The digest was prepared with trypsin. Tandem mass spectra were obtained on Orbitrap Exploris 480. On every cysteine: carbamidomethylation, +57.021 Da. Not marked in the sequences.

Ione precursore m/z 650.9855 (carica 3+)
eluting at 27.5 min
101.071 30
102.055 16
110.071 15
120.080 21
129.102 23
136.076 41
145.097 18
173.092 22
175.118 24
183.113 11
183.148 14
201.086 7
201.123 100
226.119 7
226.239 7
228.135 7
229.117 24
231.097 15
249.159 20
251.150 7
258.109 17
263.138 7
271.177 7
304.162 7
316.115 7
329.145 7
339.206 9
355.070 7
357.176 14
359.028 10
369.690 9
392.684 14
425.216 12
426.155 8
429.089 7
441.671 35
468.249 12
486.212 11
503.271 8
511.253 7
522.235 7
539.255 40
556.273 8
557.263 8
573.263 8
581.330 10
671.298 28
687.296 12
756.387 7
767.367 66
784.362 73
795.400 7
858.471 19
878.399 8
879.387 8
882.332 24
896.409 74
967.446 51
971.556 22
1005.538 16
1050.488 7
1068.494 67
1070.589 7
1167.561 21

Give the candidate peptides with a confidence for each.
DIQEAGGIVTAEDLNSYR
Assignment confidence: confident, 99%

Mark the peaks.
mz,ion
101.071,immonium Q
102.055,immonium E
136.076,immonium Y
145.097,int(TA-CO)
173.092,int(TA)
175.118,y1
201.086,int(EA)
201.123,a2
228.135,int(LN)
229.117,b2
258.109,int(QE)
316.115,int(AED)
329.145,int(QEA)
357.176,b3
425.216,y3
522.235,y4-NH3
539.255,y4
671.298,b7
767.367,y6
878.399,y7-H2O
879.387,y7-NH3
896.409,y7
967.446,y8
1050.488,y9-H2O
1068.494,y9
1167.561,y10